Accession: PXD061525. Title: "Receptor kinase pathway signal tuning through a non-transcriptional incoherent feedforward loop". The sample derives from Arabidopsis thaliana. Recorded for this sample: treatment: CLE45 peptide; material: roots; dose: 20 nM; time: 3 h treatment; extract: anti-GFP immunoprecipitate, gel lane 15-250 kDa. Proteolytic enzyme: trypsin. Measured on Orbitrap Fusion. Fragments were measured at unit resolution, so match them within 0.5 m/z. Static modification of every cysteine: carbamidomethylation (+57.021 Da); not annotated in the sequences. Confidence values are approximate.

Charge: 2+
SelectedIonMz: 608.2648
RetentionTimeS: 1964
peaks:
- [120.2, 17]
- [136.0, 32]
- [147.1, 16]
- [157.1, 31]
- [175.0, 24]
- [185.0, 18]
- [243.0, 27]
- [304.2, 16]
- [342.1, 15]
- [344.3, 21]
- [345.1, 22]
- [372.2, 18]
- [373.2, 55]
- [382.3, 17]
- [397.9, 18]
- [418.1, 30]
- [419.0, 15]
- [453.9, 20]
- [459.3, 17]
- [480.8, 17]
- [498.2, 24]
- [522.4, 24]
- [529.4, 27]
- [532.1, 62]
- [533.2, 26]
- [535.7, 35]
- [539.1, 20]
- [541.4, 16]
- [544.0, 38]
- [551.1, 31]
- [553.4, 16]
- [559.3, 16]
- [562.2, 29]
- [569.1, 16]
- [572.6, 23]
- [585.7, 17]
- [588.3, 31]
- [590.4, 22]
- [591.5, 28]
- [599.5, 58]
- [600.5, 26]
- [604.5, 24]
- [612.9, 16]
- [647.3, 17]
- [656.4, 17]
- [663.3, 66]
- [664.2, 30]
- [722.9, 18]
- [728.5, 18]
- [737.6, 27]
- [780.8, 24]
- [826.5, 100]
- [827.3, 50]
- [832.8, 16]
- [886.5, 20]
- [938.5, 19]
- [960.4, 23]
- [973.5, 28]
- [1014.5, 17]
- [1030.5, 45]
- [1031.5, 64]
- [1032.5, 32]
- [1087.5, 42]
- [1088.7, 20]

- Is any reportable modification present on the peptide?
  None.

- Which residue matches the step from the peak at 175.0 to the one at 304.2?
  The spacing comes out at 129.2. That corresponds to glutamate (E), residue mass 129.0.

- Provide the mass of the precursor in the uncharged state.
  1214.515 Da, which is the difference m/z − 1.00728 multiplied by 2.

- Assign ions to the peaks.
  175.0,y1
304.2,y2
418.1,y3
532.1,y4
663.3,y5
826.5,y6
973.5,y7
1030.5,y8
1087.5,y9
243.0,b3
553.4,b5
157.1,y1-H2O
372.2,b4-H2O
373.2,b4-NH3
599.5,precursor-H2O(2+)
120.2,F immonium
136.0,Y immonium
533.2,y4 M+1
664.2,y5 M+1
827.3,y6 M+1

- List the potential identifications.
  QGGFYMNNER
How sure: 0.99
Other possibilities: none